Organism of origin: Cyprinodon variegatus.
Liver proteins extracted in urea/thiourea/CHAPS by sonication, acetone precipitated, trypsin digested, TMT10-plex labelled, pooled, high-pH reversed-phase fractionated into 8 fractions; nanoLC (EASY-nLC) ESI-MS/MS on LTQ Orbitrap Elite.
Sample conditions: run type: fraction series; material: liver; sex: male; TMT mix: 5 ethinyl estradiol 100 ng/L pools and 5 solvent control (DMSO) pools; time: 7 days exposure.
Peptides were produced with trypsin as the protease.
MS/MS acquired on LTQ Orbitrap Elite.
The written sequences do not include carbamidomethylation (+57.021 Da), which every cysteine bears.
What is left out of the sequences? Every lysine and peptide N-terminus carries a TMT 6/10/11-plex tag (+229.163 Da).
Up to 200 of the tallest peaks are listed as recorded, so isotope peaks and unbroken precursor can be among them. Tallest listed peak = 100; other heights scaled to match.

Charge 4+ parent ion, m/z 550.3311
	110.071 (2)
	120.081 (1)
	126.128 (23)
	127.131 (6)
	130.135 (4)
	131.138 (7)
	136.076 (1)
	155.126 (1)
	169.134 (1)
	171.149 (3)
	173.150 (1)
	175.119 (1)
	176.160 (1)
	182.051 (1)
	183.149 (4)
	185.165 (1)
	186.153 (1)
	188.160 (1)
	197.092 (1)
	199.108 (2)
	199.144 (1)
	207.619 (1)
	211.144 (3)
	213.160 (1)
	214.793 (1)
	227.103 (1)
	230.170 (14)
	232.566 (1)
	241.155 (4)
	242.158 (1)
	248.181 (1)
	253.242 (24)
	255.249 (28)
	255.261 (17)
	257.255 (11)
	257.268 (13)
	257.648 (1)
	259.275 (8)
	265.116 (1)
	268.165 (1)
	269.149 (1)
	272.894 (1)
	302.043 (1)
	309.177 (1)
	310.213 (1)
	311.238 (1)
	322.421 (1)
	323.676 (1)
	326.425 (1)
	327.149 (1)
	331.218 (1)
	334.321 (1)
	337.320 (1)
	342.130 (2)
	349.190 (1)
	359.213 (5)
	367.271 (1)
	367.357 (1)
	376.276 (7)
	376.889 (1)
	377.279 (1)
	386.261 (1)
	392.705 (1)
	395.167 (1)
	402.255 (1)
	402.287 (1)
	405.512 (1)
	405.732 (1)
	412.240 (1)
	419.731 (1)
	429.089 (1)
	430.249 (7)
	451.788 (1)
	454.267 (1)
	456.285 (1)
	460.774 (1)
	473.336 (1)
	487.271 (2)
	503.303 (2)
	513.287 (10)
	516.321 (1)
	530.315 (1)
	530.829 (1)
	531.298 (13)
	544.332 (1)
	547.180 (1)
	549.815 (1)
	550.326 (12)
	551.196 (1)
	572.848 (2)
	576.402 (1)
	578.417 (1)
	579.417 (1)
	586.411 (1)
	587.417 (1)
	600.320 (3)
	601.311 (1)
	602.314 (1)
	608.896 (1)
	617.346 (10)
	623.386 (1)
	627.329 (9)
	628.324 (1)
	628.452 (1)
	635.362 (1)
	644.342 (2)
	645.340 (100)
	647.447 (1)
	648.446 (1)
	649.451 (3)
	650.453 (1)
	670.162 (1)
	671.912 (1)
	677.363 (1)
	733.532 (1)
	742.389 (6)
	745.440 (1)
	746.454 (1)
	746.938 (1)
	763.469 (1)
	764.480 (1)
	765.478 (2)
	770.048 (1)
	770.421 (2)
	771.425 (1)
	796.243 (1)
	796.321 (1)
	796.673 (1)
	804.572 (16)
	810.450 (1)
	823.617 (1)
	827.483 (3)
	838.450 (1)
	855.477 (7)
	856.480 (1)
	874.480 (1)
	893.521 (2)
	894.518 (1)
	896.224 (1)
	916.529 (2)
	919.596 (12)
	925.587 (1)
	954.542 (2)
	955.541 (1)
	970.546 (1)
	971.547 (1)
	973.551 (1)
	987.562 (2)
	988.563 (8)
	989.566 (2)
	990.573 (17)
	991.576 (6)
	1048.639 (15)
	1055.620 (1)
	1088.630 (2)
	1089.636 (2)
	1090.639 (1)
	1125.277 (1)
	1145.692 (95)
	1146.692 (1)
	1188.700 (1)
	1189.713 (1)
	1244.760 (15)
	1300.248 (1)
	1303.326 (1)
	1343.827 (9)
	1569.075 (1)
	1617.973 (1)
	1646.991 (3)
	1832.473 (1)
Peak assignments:
376.276,y1+
733.532,y2+
367.271,y2++
804.572,y3+
919.596,y4+
1048.639,y5+
1145.692,y6+
1244.760,y7+
1343.827,y8+
359.213,b1+
430.249,b2+
531.298,b3+
645.340,b4+
742.389,b5+
855.477,b6+
954.542,b7+
451.788,y4-NH3++
412.240,b2-H2O+
513.287,b3-H2O+
627.329,b4-H2O+
838.450,b6-NH3+
331.218,a1+
402.255,a2+
503.303,a3+
617.346,a4+
827.483,a6+
550.326,prec++++
171.149,VV-CO internal
183.149,PL-CO internal
185.165,LV-CO internal
199.108,PE-CO internal
199.144,VV internal
211.144,PL internal
213.160,LV internal
227.103,PE internal
310.213,PLV internal
342.130,PED internal
544.332,DAK internal
770.421,PEDAK internal
230.170,intact tag
126.128,reporter ion
127.131,reporter ion
130.135,reporter ion
131.138,reporter ion
377.279,y1+ 13C
771.425,PEDAK internal 13C
856.480,b6+ 13C
955.541,b7+ 13C
1146.692,y6+ 13C
Rank 1: EATNPLVVPEDAKK (confidence 0.99)
Modifications: only the fixed ones | Calculated monoisotopic mass: 2197.2927 Da | Share of listed intensity explained: 66% | Bond coverage: 13 of 13 | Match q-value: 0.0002 | Observed mass: 2197.295 Da | Order not shown by the fragments: none